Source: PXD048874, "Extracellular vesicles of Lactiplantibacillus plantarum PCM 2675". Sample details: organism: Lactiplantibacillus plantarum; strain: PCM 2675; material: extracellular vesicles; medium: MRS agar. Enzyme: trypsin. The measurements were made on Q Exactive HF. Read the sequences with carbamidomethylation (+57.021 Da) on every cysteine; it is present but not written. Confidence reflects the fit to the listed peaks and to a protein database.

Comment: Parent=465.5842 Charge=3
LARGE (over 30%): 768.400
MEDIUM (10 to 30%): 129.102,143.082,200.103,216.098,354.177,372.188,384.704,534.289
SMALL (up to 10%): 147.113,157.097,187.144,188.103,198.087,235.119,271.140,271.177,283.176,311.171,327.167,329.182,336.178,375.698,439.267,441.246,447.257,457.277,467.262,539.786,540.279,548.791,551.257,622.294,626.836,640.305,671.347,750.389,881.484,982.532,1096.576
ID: AAGVNTIPHSTGAAK (99%)
Modified residues: none | Elemental formula: C59H99N19O20 | Monoisotopic mass: 1393.7314 Da | Mass error: -0.4 ppm | Share of listed intensity explained: 87% | Cleavages seen: 10 of 14 | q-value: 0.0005 | From protein: Glyceraldehyde-3-phosphate dehydrogenase (gap, A0A241RMA5) | Residues whose order the peaks leave open: T11-A14
Peak assignments: 129.102 y1-H2O+; 143.082 b2+; 147.113 y1+; 157.097 internal-GV; 188.103 internal-NT-CO; 198.087 internal-NT-H2O; 200.103 b3+; 216.098 internal-NT; 235.119 internal-PH; 271.140 internal-GVN; 271.177 y3-H2O+; 329.182 y4-NH3+; 336.178 y7++; 372.188 internal-GVNT; 375.698 y8-H2O++; 384.704 y8++; 441.246 y9++; 447.257 y5+; 534.289 y6+; 539.786 y11-H2O++; 540.279 y11-NH3++; 548.791 y11++; 551.257 internal-PHSTGA; 626.836 y13++; 671.347 y7+; 750.389 y8-H2O+; 768.400 y8+; 881.484 y9+; 982.532 y10+; 1096.576 y11+